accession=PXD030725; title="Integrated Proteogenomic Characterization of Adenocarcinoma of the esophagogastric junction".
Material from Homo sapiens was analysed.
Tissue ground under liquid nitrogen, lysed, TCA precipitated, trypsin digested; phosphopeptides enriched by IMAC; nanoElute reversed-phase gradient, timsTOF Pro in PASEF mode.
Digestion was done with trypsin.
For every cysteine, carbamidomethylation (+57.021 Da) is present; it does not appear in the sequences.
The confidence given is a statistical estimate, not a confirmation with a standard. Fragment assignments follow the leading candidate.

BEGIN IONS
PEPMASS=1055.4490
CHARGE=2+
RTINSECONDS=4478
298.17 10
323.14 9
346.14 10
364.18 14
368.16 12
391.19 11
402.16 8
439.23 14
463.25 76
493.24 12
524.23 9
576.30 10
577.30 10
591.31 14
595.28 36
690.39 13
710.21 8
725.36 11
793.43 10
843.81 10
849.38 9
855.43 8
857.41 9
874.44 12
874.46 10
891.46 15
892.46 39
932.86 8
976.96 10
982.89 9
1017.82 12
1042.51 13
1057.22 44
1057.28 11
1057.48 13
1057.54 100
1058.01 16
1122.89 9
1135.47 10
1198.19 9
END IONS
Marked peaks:
  874.44 y8-NH3
  891.46 y8
Shortlist:
* SEEMDMDHIMTWATDVAK (prob. 60%)